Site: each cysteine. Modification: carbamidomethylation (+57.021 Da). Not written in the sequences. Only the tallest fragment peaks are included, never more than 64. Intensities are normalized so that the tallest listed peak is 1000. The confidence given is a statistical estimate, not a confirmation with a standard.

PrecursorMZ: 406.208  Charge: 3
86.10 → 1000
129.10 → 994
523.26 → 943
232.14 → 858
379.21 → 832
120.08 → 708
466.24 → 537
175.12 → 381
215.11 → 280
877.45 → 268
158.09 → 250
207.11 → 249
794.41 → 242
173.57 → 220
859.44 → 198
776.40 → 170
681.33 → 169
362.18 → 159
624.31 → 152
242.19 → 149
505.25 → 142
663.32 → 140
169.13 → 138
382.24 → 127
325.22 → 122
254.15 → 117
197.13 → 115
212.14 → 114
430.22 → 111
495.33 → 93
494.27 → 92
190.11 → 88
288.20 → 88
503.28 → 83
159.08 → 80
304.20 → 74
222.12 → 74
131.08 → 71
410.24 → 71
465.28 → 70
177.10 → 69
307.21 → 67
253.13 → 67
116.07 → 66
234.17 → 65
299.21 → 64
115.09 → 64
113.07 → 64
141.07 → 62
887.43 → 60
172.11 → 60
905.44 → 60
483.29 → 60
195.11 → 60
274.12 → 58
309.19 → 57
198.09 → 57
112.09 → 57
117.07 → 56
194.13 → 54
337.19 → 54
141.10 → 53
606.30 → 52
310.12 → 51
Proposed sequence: IKT(+79.97)LGTGSFGR (confidence 98%)
Modified residues: phosphorylation on T3 | Elemental formula: C50H86N15O18P | Share of listed intensity explained: 67% | Order not fixed by the main ion series: I1-K2
Fragment ions: 86.10 is imm(L/I); 112.09 is imm(R-NH3); 120.08 is imm(F); 131.08 is internal GT-CO; 141.07 is internal GT-H2O; 158.09 is y1-NH3; 159.08 is internal GT; 175.12 is y1; 190.11 is y3 2+; 215.11 is y2-NH3; 232.14 is y2; 242.19 is b2; 253.13 is y5-H2O 2+; 310.12 is internal KT(+79.97); 325.22 is b3-H3PO4; 362.18 is y3-NH3; 379.21 is y3; 466.24 is y4; 495.33 is b5-H3PO4; 503.28 is y10-H3PO4 2+; 505.25 is y5-H2O; 523.26 is y5; 606.30 is y6-H2O; 624.31 is y6; 663.32 is y7-H2O; 681.33 is y7; 776.40 is y8-H2O; 794.41 is y8; 877.45 is y9-H3PO4

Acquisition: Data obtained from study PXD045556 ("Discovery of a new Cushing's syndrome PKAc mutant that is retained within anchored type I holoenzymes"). The study covers Escherichia coli and Homo sapiens. Purified recombinant PKAc was reduced, alkylated and digested with trypsin (or elastase), then cleaned up on SCX stage tips. Nano-LC on an Easy-Spray C18 column, 60-min gradient, Orbitrap Fusion with HCD data-dependent MS/MS. Experimental condition: material: purified recombinant PKA catalytic subunit; genotype: PKAc W196G; method: nano-LC C18, Orbitrap Fusion, HCD DDA.